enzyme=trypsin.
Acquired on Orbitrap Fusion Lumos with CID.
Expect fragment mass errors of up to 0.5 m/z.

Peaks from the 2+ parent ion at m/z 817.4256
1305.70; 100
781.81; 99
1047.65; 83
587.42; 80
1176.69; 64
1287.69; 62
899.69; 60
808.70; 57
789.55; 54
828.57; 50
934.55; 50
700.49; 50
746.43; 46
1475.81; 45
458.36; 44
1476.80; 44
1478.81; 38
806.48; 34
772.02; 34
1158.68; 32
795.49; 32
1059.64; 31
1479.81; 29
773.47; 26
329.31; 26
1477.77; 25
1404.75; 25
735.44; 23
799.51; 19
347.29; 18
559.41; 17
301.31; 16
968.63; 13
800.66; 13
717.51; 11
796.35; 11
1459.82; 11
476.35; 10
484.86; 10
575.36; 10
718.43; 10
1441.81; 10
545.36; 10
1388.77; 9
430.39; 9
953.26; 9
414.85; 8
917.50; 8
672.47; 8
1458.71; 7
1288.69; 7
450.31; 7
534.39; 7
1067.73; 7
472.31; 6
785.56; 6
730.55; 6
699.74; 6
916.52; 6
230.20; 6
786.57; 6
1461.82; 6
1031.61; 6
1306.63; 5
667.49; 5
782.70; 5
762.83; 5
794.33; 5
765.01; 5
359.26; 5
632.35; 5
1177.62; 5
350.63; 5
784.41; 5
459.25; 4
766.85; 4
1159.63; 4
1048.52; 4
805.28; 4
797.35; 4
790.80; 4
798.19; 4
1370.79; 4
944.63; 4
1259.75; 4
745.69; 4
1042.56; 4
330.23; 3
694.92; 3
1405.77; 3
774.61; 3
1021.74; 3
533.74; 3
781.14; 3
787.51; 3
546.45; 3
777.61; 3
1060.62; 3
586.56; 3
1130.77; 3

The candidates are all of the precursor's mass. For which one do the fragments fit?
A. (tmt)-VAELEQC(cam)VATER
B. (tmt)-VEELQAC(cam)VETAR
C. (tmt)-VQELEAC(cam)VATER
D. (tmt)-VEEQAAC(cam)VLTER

(B)

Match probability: 0.99
Ion assignments:
301.31 a(1)
329.31 b(1)
347.29 y(3)
430.39 a(2)
458.36 b(2)
476.35 y(4)
559.41 a(3)
575.36 y(5)
587.42 b(3)
672.47 a(4)
700.49 b(4)
717.51 y(6)-H2O
735.44 y(6)
806.48 y(7)
808.70 prec-H2O++
828.57 b(5)
899.69 b(6)
916.52 y(8)-H2O
917.50 y(8)-NH3
934.55 y(8)
1031.61 a(7)
1042.56 b(7)-NH3
1047.65 y(9)
1048.52 y(9) 13C
1059.64 b(7)
1060.62 b(7) 13C
1158.68 b(8)
1176.69 y(10)
1177.62 y(10) 13C
1259.75 a(9)
1287.69 b(9)
1305.70 y(11)
1306.63 y(11) 13C
1370.79 b(10)-H2O
1388.77 b(10)
1441.81 b(11)-H2O
1459.82 b(11)